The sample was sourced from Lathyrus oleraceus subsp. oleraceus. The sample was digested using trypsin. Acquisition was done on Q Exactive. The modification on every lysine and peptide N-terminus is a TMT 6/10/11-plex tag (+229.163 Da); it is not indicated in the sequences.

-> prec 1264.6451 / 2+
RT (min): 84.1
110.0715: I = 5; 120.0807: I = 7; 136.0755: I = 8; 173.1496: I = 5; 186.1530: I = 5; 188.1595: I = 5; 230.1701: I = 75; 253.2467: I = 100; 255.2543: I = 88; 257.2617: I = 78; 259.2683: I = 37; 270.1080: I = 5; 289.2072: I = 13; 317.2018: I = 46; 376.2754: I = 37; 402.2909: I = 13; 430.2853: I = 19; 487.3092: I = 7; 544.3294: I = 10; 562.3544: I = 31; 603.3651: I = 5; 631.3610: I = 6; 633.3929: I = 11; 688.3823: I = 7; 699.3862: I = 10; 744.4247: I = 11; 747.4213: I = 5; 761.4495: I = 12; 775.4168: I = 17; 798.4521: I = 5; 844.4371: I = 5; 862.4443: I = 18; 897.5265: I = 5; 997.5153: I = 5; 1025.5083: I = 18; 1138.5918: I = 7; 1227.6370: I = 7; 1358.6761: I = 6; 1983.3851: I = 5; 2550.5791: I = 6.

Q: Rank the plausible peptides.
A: SIGGSGSSYLYGFFDQAWK [very high, 99%]

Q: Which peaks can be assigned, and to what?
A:
120.0807	Imm-F
136.0755	Imm-Y
230.1701	intact tag
289.2072	a1+
317.2018	b1+
376.2754	y1+
402.2909	a2+
430.2853	b2+
487.3092	b3+
544.3294	b4+
562.3544	y2+
603.3651	a5+
631.3610	b5+
633.3929	y3+
688.3823	b6+
744.4247	y4-NH3+
747.4213	a7+
761.4495	y4+
775.4168	b7+
844.4371	b8-H2O+
862.4443	b8+
997.5153	a9+
1025.5083	b9+
1138.5918	b10+
1227.6370	y8+
1358.6761	b12+

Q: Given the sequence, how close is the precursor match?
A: Error in ppm: -1.3 (calculated m/z 1264.6467).